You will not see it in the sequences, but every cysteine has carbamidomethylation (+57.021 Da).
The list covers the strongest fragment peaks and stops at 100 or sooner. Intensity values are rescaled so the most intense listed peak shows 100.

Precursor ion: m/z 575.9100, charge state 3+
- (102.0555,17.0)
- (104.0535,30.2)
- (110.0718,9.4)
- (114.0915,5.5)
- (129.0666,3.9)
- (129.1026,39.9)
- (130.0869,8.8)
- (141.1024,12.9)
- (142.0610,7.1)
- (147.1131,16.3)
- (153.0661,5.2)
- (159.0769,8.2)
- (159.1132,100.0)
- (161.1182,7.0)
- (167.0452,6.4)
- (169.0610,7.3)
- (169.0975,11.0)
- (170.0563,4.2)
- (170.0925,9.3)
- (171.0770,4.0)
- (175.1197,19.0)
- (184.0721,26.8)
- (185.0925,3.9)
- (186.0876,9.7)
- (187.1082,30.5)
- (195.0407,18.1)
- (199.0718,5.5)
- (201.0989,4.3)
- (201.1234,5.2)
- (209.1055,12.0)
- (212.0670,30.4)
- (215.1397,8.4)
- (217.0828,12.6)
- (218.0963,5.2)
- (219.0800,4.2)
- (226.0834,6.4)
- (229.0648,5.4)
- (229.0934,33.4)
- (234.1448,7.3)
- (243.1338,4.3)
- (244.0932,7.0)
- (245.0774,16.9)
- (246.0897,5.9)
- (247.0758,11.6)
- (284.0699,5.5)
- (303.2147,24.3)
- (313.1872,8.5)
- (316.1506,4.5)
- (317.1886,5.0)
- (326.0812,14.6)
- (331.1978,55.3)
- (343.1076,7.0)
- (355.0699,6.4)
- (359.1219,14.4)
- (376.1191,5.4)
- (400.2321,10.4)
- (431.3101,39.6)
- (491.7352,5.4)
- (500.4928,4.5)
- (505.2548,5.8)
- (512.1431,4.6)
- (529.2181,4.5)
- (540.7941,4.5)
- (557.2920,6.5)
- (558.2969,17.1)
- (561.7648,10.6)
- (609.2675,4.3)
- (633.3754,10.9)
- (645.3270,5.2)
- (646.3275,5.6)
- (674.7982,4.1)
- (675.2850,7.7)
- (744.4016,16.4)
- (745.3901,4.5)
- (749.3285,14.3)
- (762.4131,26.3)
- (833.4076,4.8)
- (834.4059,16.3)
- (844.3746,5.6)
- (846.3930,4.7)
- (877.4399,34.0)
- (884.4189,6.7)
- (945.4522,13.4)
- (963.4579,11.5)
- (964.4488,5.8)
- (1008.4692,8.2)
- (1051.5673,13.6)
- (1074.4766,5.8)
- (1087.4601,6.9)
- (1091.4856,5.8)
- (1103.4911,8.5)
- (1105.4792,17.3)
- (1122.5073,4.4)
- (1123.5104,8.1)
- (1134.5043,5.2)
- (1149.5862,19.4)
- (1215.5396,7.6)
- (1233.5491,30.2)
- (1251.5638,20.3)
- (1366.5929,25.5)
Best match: NNMDENMDESDKRK (0.99)
Error: -0.7 ppm
From protein: Nucleosome-remodeling factor subunit BPTF (BPTF, Q12830)
Observed mass: 1724.708 Da
Fragment annotation: 102.0555 [immonium E], 104.0535 [immonium M], 129.1026 [y1-H2O], 130.0869 [y1-NH3], 147.1131 [y1], 201.0989 [a2], 212.0670 [b2-NH3], 229.0934 [b2], 303.2147 [y2], 317.1886 [y5 2+], 343.1076 [b3-NH3], 359.1219 [internal-DEN], 376.1191 [internal-MDE], 400.2321 [internal-DKR], 431.3101 [y3], 561.7648 [y9 2+], 633.3754 [y5], 674.7982 [y11-H2O 2+], 675.2850 [y11-NH3 2+], 744.4016 [y6-H2O], 745.3901 [y6-NH3], 762.4131 [y6], 877.4399 [y7], 1233.5491 [y10-H2O], 1251.5638 [y10], 1366.5929 [y11]

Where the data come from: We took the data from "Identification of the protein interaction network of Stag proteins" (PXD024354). The material is from Homo sapiens. The sample: strain: HCT116 RAD21-mAID-mClover OsTIR1; material: chromatin-bound protein immunoprecipitate. Proteolytic enzyme: trypsin. Acquisition instrument: Q Exactive. Fragment m/z values are singly charged equivalents where a charge could be assigned, and as recorded otherwise.